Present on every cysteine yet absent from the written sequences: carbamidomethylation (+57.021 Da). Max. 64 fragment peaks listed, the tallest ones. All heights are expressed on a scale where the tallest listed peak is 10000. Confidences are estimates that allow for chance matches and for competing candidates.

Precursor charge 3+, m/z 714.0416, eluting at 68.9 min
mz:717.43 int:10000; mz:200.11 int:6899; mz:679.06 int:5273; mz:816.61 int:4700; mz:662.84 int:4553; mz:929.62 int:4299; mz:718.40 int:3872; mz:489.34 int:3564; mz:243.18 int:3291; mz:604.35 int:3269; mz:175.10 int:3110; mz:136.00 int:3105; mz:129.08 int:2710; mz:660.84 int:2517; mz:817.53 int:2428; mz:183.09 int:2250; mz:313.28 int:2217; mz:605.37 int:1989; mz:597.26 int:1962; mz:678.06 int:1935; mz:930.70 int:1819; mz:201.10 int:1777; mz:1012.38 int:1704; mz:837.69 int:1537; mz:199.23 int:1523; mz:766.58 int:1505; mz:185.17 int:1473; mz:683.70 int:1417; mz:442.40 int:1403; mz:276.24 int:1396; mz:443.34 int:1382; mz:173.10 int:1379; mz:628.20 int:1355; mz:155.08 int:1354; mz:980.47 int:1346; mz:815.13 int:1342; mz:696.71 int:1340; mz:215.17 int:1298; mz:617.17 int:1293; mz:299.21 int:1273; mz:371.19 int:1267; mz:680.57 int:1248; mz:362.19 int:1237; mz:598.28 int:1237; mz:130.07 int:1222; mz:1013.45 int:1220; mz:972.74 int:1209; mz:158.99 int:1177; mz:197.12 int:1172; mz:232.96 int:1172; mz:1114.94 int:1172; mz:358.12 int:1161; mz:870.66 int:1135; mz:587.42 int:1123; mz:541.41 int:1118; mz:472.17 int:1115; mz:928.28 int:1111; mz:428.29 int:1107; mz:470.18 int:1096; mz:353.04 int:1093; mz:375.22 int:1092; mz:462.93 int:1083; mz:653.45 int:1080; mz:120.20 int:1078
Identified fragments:
- 120.20: F immonium
- 175.10: y1
- 183.09: b2-NH3
- 200.11: b2
- 276.24: y2
- 313.28: b3
- 375.22: y3
- 489.34: y4
- 541.41: b5
- 604.35: y5
- 662.84: b12 2+ or y11 2+
- 717.43: y6
- 718.40: y6 M+1
- 816.61: y7
- 817.53: y7 M+1
- 929.62: y8
- 930.70: y8 M+1
Call: AQIEVTSSFTM[Oxidation]LVIDNVTR [high]
Calculated monoisotopic mass: 2139.0882 Da
Precursor error: +6.9 ppm
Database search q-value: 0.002
Precursor neutral mass: 2139.103 Da
Residues whose order the peaks leave open: A1-Q2, E4-V5, T6-M11

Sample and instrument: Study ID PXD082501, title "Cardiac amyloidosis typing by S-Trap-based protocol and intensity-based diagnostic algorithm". Source species: Homo sapiens. Sample conditions: material: endomyocardial biopsy, amyloid-rich microdissected area; clinical group: cardiac amyloidosis; extract: S-Trap tryptic digest. Protein digestion was performed with trypsin. Instrument = Orbitrap Fusion; fragmentation = HCD. Low-resolution MS/MS; allow 0.5 m/z on fragment masses.